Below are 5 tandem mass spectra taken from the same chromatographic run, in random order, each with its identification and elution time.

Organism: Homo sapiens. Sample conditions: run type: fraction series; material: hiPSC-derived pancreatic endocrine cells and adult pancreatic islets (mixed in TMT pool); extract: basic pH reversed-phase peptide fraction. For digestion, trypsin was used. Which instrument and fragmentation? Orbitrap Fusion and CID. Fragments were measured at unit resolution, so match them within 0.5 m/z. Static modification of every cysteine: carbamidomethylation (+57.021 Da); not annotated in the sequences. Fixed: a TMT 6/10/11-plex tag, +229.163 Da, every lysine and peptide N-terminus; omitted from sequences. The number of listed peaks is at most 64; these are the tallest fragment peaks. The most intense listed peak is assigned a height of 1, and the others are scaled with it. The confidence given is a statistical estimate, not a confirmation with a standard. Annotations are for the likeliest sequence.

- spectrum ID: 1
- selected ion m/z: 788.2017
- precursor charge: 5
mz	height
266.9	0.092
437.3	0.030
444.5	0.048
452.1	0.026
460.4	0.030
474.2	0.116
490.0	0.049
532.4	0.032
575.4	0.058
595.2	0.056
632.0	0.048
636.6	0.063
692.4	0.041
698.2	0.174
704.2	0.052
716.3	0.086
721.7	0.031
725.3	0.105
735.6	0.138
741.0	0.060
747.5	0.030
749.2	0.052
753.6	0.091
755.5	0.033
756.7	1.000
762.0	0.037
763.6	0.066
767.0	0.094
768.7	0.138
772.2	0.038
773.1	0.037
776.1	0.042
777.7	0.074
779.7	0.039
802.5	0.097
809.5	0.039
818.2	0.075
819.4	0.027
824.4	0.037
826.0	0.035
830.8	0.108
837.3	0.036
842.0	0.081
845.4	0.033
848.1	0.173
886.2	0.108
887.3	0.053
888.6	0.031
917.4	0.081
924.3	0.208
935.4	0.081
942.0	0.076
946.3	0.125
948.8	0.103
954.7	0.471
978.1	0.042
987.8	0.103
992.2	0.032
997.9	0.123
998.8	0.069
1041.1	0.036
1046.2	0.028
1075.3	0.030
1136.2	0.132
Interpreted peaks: 532.4 is y2 +KR, 266.9 is y2 2+, 845.4 is y5 +PTD, 946.3 is y6 +T, 474.2 is y6 2+, 725.3 is y10 2+, 924.3 is y14 2+, 735.6 is y15 3+ +K, 768.7 is y16 3+ +V, 802.5 is y17 3+ +T, 848.1 is y18 3+ +H, 886.2 is y19 3+ +D, 935.4 is y20 3+ +F, 460.4 is b2 +MV, 575.4 is b3 +D, 704.2 is b4 +E, 1046.2 is b14 2+, 830.8 is b18 3+, 917.4 is b20 3+ +ME, 997.9 is b22 3+ +LE, 1136.2 is b26 3+
Rank 1: MVDENCVGFDHTVKPVSDMELETPTDKR
Estimated confidence: confident, 99%
RT (min): 133.0

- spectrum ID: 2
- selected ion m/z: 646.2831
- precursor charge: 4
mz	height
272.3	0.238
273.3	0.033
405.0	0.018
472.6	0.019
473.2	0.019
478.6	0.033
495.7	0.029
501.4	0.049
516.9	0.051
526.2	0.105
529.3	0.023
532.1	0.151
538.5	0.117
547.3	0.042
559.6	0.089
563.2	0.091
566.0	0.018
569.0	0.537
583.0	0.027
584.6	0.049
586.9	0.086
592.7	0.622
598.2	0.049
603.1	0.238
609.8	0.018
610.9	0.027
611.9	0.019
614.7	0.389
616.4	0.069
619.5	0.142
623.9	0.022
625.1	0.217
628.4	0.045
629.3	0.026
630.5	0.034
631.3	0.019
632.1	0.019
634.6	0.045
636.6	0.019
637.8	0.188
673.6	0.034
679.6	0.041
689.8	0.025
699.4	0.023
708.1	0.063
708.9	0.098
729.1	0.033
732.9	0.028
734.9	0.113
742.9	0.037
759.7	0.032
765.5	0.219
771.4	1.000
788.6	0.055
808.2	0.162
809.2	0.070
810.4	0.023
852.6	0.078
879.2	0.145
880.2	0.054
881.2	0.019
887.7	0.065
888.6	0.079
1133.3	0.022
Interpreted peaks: 272.3 is y2 +PR, 547.3 is y4 +CD, 808.2 is y6 +CT, 879.2 is y7 +A, 689.8 is y11 2+, 603.1 is b8 2+, 708.1 is b10 2+ +PN, 526.2 is b11 3+ +C, 569.0 is b12 3+ +Q, 592.7 is b13 3+ +A, 771.4 is b17 3+, 625.1 is b3-H2O, 809.2 is y6 iso1, 880.2 is y7 iso1
Rank 1: CRPGYHGFPNCQACTCDPR
Estimated confidence: confident, 99%
RT (min): 36.1

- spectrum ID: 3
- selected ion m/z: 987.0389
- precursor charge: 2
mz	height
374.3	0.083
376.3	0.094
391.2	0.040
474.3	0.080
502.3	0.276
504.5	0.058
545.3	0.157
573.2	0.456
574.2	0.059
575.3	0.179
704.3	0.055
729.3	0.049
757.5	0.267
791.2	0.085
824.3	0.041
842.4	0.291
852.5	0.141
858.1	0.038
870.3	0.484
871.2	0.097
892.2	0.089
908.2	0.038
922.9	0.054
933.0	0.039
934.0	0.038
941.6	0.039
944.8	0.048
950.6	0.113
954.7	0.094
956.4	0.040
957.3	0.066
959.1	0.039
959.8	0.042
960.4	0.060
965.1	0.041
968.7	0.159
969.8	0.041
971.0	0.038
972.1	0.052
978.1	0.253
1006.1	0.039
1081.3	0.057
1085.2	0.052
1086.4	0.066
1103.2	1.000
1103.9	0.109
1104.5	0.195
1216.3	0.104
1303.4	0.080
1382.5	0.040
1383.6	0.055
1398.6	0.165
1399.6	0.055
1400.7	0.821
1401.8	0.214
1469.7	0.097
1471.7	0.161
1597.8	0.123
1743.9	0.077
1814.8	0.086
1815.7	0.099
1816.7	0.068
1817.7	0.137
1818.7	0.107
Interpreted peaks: 376.3 is y1 +K, 575.3 is y3 +AQ, 704.3 is y4 +E, 791.2 is y5 +S, 892.2 is y6 +T, 1103.2 is y8 +PN, 1216.3 is y9 +L, 1303.4 is y10 +S, 1400.7 is y11 +P, 1471.7 is y12 +A, 374.3 is b2 +GS, 502.3 is b3 +Q, 573.2 is b4 +A, 757.5 is b6 +PS, 870.3 is b7 +L, 1398.6 is b12, 1469.7 is b13 +A, 1597.8 is b14 +Q, 1086.4 is y8-NH3, 1382.5 is y11-H2O, 1383.6 is y11-NH3, 852.5 is b7-H2O, 950.6 is b8-NH3, 474.3 is a3, 545.3 is a4, 729.3 is a6, 842.4 is a7, 978.1 is p-H2O 2+, 574.2 is b4 iso1, 871.2 is b7 iso1, 1399.6 is b12 iso1, 1401.8 is y11 iso1
Rank 1: GSQAPSLPNTSEAQK
Estimated confidence: confident, 99%
RT (min): 56.8

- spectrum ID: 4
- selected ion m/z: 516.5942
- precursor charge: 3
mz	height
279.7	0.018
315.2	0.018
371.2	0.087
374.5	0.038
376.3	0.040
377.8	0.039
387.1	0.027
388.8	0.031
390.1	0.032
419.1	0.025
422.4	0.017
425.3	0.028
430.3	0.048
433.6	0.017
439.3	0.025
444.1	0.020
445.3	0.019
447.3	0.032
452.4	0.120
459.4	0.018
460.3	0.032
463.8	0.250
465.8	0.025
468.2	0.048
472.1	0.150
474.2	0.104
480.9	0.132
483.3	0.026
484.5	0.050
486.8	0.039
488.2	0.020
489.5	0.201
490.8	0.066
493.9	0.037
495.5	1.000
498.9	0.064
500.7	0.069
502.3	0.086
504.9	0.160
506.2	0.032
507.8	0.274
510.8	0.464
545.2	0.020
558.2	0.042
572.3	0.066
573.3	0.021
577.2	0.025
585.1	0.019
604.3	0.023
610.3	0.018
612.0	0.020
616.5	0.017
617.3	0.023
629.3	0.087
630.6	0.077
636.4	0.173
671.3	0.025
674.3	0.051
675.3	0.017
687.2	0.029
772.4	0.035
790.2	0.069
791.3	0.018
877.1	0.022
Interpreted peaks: 425.3 is y3 +HLR, 572.3 is y4 +M[Oxidation], 671.3 is y5 +V, 772.4 is y6 +T, 460.3 is y7 2+ +M[Oxidation], 495.5 is y8 2+ +A, 390.1 is b1 +C, 558.2 is b3 +PA, 629.3 is b4 +A, 510.8 is p-H2O 3+, 573.3 is y4 iso1
Rank 1: CPAAM[Oxidation]TVM[Oxidation]HLR
Estimated confidence: confident, 99%
RT (min): 36.9

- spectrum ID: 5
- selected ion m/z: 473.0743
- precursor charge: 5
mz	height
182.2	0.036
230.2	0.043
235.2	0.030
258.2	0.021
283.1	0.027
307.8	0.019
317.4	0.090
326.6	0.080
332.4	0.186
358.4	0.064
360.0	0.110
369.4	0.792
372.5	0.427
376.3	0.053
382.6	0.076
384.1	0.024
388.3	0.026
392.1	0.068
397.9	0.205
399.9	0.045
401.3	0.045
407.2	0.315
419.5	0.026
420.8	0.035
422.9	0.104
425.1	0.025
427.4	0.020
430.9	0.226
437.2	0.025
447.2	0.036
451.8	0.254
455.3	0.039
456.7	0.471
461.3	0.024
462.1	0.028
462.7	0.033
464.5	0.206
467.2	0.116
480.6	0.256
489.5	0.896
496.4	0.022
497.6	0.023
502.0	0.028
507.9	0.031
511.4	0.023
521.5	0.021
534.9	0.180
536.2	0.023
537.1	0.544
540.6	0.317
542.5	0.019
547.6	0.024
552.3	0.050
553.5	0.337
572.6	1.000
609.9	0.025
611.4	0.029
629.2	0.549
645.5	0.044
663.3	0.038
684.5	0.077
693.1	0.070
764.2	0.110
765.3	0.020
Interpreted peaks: 376.3 is y1 +K, 422.9 is y5 2+, 537.1 is y7 2+ +ID, 572.6 is y8 2+ +A, 629.2 is y9 2+ +L, 540.6 is y12 3+ +PHQ, 372.5 is b4 2+, 489.5 is b6 2+ +PH, 553.5 is b7 2+ +Q, 609.9 is b8 2+ +L, 407.2 is b8 3+, 430.9 is b9 3+ +A, 480.6 is y6 2+ or b6-H2O 2+
Rank 1: ERVEPHQLAIDRPSQK
Estimated confidence: confident, 99%
RT (min): 46.7